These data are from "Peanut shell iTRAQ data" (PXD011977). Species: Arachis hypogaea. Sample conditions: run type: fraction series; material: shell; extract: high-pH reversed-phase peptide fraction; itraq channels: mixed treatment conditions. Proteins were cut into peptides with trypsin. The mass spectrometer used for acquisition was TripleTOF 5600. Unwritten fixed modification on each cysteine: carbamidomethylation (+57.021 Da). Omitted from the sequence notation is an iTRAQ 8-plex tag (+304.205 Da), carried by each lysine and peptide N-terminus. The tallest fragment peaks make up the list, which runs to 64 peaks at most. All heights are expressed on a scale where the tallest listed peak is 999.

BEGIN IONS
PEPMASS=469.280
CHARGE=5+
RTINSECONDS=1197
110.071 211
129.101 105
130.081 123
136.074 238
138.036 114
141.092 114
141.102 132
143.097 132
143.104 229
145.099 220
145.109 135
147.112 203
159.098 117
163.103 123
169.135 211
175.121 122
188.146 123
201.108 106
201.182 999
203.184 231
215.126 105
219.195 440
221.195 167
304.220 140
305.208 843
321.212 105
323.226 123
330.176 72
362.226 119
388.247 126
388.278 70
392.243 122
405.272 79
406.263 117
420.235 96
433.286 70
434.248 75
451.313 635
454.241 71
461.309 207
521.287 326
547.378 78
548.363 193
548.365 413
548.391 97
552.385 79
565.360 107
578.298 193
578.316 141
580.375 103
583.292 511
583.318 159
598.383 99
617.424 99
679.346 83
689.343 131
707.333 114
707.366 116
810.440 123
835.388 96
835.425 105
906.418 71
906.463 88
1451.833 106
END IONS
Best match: TDGEQALKFPVPK - 0.99
Mods: only the fixed ones
Calculated monoisotopic mass: 2341.3774 Da
Bond coverage: 8 of 12
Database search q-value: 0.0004
Residues whose order the peaks leave open: E4-Q5, L7-K8, F9-V11
Peaks accounted for: 451.313 = y1+, 548.365 = y2+, 406.263 = b1+, 521.287 = b2+, 578.316 = b3+, 835.425 = b5+, 906.463 = b6+, 1451.833 = b8+, 689.343 = b4-H2O+